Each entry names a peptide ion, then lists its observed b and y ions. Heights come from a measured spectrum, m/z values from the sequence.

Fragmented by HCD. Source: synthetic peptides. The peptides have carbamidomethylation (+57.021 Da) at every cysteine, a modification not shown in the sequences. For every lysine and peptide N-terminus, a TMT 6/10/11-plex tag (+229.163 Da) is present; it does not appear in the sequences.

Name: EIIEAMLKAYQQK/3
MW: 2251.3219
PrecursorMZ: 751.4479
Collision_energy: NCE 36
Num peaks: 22
359.213 100 b1
376.276 56 y1
472.297 81 b2
504.334 43 y2
585.381 31 b3
612.379 24 y6++
632.393 44 y3
693.925 85 b8++
714.424 50 b4
729.444 67 b9++
769.960 61 y9++
785.461 57 b5
795.456 39 y4
810.975 30 b10++
834.481 44 y10++
866.493 74 y5
875.005 22 b11++
891.023 63 y11++
916.501 31 b6
939.034 26 b12++
947.565 41 y12++
1029.585 19 b7

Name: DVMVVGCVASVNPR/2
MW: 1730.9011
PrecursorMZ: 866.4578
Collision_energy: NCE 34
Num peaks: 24
175.119 10 y1
272.172 33 y2
345.197 100 b1
386.215 12 y3
444.266 65 b2
485.283 5 y4
572.315 9 y5
575.306 98 b3
643.352 14 y6
674.374 85 b4
742.421 7 y7
773.443 44 b5
830.464 14 b6
902.451 11 y8
959.473 60 y9
990.495 18 b7
1058.541 52 y10
1089.563 11 b8
1157.609 29 y11
1160.600 9 b9
1247.633 6 b10
1288.650 31 y12
1387.719 20 y13
1460.744 4 b12

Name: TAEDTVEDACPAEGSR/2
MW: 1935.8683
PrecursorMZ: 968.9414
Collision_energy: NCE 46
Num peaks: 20
175.119 62 y1
262.151 9 y2
319.172 62 y3
331.218 63 b1
402.255 32 b2
448.215 9 y4
519.252 4 y5
531.298 29 b3
616.305 33 y6
646.325 100 b4
747.372 51 b5
776.336 7 y7
846.441 17 b6
847.373 63 y8
962.400 8 y9
975.483 9 b7
1090.510 26 b8
1161.547 5 b9
1190.511 4 y11
1291.558 6 y12

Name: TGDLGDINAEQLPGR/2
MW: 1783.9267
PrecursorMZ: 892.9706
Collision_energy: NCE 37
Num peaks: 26
175.119 23 y1
232.140 3 y2
329.193 53 y3
331.218 19 b1
388.239 8 b2
442.277 14 y4
503.266 100 b3
570.336 28 y5
616.350 12 b4
673.372 9 b5
699.378 6 y6
770.416 10 y7
788.399 72 b6
901.483 14 b7
997.543 47 y9
1015.526 14 b8
1086.563 8 b9
1112.569 4 y10
1169.591 11 y11
1215.605 14 b10
1282.675 31 y12
1343.664 10 b11
1397.702 2 y13
1454.723 8 y14
1456.748 4 b12
1610.822 4 b14

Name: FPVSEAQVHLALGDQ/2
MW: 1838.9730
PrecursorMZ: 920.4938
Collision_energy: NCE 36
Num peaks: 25
147.076 10 y1
262.103 5 y2
319.125 5 y3
377.239 44 b1
432.209 6 y4
474.291 3 b2
503.246 4 y5
573.360 16 b3
612.832 100 b9++
616.330 2 y6
660.392 10 b4
669.374 37 b10++
704.893 31 b11++
753.389 10 y7
761.435 6 b12++
789.434 29 b5
789.946 2 b13++
847.459 4 b14++
852.457 1 y8
860.472 23 b6
988.530 70 b7
1087.599 73 b8
1224.657 4 b9
1267.628 2 y12
1463.749 2 y14

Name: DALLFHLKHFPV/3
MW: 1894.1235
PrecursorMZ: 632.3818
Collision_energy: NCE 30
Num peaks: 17
215.139 88 y2
345.197 31 b1
362.207 19 y3
463.768 65 b6++
485.308 12 y6++
499.266 12 y4
520.311 23 b7++
529.318 15 b3
553.837 12 y7++
627.371 12 y8++
642.402 46 b4
698.939 100 b8++
767.469 62 b9++
789.471 54 b5
841.003 46 b10++
856.524 23 y5
1106.667 12 y7

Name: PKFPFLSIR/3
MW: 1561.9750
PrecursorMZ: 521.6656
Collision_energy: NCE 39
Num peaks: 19
175.119 100 y1
288.203 5 y2
342.744 52 b2++
366.724 6 y6++
375.235 8 y3
416.278 91 b3++
464.805 5 b4++
488.319 12 y4
538.339 87 b5++
594.881 58 b6++
618.887 8 y8++
635.388 11 y5
638.397 74 b7++
684.481 3 b2
694.939 20 b8++
732.440 51 y6
831.549 4 b3
879.509 11 y7
1075.670 1 b5

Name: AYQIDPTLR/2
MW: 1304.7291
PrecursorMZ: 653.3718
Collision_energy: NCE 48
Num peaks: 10
175.119 74 y1
288.203 11 y2
301.207 55 b1
389.251 3 y3
464.271 38 b2
486.303 100 y4
592.329 43 b3
601.330 1 y5
705.413 5 b4
820.440 14 b5

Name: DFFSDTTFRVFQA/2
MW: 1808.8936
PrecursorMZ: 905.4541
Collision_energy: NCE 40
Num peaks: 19
218.114 5 y2
345.197 100 b1
365.182 3 y3
492.266 32 b2
620.352 5 y5
639.334 22 b3
673.833 7 b9++
726.366 11 b4
767.420 4 y6
841.393 42 b5
868.468 5 y7
942.441 12 b6
969.515 30 y8
1043.488 10 b7
1084.542 4 y9
1171.574 7 y10
1190.557 4 b8
1318.643 4 y11
1465.711 6 y12

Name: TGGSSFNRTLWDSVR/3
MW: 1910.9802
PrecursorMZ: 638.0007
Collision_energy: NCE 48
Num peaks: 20
175.119 100 y1
274.187 9 y2
331.218 17 b1
361.219 82 y3
388.239 8 b2
445.261 17 b3
476.246 12 y4
518.772 7 b8++
532.293 24 b4
569.296 3 b9++
619.325 24 b5
625.838 3 b10++
662.326 9 y5
718.878 2 b11++
766.393 5 b6
775.410 7 y6
776.391 7 b12++
819.907 1 b13++
876.457 6 y7
880.436 6 b7

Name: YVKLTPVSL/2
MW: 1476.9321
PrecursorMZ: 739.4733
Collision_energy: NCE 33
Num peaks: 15
219.134 5 y2
393.234 8 b1
415.255 19 y4
481.826 18 b4++
492.302 6 b2
516.303 4 y5
532.349 100 b5++
580.876 3 b6++
630.410 87 b7++
673.926 46 b8++
849.560 5 b3
962.644 6 b4
986.645 4 y7
1063.692 17 b5
1085.713 4 y8